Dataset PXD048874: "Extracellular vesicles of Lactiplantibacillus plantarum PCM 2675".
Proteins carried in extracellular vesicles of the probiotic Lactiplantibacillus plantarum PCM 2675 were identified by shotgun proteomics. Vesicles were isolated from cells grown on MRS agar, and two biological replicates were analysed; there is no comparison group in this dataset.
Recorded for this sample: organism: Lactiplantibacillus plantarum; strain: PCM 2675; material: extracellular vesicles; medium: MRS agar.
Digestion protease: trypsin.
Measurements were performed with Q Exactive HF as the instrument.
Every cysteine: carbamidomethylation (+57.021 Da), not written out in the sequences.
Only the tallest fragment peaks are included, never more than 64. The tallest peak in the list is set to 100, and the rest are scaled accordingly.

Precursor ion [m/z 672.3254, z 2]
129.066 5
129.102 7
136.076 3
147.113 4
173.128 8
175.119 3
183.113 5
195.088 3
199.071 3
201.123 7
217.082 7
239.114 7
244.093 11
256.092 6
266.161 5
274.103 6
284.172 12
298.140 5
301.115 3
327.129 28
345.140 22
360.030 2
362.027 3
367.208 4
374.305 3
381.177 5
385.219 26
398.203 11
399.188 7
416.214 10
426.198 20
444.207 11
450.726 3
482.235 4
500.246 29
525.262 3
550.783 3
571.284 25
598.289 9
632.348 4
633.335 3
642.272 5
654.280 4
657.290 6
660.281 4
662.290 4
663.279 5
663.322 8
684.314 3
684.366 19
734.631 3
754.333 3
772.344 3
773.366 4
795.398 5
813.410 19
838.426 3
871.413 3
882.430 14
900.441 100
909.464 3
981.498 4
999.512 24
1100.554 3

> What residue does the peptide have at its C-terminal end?
Lysine, i.e. K.

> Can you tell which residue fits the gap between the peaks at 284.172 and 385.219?
A residue mass of 101.048, that of threonine (T), matches the observed gap of 101.047.

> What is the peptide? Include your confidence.
* AGDTVSEIADTHK [99%]

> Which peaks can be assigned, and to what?
y8 900.441; y4 500.246; b4-H2O 327.129; y3 385.219; y5 571.284; y9 999.512; b4 345.140; b5-H2O 426.198; y6 684.366; y7 813.410; y8-H2O 882.430; y2 284.172; b3 244.093; y7-H2O++ 398.203; b5 444.207; a5 416.214; internal TV-CO 173.128; precursor-H2O++ 663.322; internal TV 201.123; y1-H2O 129.102; internal DT 217.082; internal TH 239.114; internal GDT 274.103; internal GDT-H2O 256.092; b2 129.066; b7-H2O 642.272; y7-H2O 795.398; internal TV-H2O 183.113; y2-H2O 266.161; y3-H2O 367.208; b8 773.366; y4-H2O 482.235; y1 147.113; y9-H2O 981.498; b7 660.281; internal DT-H2O 199.071; y8++ 450.726; y10 1100.554; y10++ 550.783